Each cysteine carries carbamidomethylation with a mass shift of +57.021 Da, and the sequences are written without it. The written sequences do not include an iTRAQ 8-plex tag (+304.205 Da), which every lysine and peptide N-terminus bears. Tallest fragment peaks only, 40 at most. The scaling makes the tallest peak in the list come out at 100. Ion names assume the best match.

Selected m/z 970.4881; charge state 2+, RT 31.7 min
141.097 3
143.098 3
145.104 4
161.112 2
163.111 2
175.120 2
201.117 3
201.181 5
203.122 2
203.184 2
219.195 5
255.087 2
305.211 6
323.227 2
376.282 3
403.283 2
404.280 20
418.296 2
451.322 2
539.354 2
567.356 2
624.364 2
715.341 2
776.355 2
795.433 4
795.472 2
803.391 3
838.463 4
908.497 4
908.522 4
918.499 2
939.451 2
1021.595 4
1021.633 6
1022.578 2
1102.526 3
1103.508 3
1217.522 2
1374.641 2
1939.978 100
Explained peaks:
175.120  y_1+ +R
939.451  y_7+
1102.526  y_8+ +Y
1217.522  y_9+ +D
404.280  b_1+ +V
624.364  b_3+ +YG
838.463  b_5+ +VD
376.282  a_1+
539.354  a_2+
305.211  tag ion
Rank 1: VYGVDYFNQNFNR
Match probability: 0.99
Modifications: only the fixed ones | Elemental formula: C82[13C]7H126N23[15N]O25 | Error: +4.4 ppm | Precursor neutral mass: 1938.962 Da

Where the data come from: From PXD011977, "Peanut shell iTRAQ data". Taxon: Arachis hypogaea. Sample details: run type: fraction series; material: shell; extract: high-pH reversed-phase peptide fraction; itraq channels: mixed treatment conditions. Cleaved with trypsin. The instrument used was TripleTOF 5600.